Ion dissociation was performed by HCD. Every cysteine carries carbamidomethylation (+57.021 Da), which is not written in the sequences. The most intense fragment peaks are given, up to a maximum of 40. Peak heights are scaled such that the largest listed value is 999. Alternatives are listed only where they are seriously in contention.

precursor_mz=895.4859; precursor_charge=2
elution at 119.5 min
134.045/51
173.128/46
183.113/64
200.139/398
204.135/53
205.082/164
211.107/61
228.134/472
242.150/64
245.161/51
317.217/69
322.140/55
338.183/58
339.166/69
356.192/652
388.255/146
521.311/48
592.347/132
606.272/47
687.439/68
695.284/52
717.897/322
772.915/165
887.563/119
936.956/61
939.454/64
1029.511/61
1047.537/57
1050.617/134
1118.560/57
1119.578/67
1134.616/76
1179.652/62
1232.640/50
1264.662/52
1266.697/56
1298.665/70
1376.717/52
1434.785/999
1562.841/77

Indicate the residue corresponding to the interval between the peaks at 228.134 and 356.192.
Spacing 128.058 -> glutamine (Q), residue mass 128.059.

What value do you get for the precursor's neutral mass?
1788.957 Da, obtained as 2 × (m/z − 1.00728).

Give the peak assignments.
a2 = 200.14; y2 = 204.14; b2-NH3 = 211.11; b2 = 228.13; internal LQ = 242.15; y3 = 317.22; b3-H2O = 338.18; b3-NH3 = 339.17; b3 = 356.19; y4 = 388.26; y7 = 687.44; y14++ = 717.90; y15-H2O++ = 772.92; y9 = 887.56; y10 = 1050.62; y11 = 1179.65; y12 = 1266.70; y14 = 1434.79; y15 = 1562.84

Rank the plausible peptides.
NLQPASEYTVSLVAIKG
Confidence in the match: 99%

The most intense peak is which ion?
The peak at m/z 1434.785 belongs to y14, i.e. the last 14 residues (PASEYTVSLVAIKG), charge 1+.